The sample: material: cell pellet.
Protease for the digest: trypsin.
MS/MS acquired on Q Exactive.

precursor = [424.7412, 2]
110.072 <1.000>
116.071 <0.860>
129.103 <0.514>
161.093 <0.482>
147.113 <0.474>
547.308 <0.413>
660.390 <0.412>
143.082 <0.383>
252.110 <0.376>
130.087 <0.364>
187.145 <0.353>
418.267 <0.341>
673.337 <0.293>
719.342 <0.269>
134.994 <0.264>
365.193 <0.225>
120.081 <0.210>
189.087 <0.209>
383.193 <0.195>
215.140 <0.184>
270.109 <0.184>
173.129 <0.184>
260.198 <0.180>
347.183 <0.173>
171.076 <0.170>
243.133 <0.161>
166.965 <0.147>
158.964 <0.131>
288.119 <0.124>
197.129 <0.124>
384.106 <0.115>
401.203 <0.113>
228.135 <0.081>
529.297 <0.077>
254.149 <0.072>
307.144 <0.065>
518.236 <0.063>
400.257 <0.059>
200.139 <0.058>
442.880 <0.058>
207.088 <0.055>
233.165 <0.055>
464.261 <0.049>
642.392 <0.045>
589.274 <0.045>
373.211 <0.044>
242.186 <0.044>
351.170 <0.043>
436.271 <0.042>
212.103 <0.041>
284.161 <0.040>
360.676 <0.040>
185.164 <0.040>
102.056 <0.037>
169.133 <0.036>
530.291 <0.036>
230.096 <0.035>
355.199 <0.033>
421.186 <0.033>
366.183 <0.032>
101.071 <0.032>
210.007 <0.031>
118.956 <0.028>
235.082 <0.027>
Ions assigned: y_1 +K (147.113); y_2 +I (260.198); y_4 +GT (418.267); y_5 +E (547.308); y_6 +L (660.390); b_2 +ST (189.087); y_1-H2O (129.103); y_1-NH3 (130.087); y_2-H2O (242.186); y_4-H2O (400.257); y_5-H2O (529.297); b_2-H2O (171.076); b_3-H2O (284.161); a_2 (161.093); EGT-H2O internal (270.109); EGT internal (288.119); TLEG internal (401.203); imm(E) (102.056)
Peptide call: STLEGTIK, firm, 99%
Formula: C36H65N9O14
Theoretical neutral mass: 847.4651 Da
Precursor mass error: +3.2 ppm
Share of listed intensity explained: 38%
Precursor neutral mass: 847.468 Da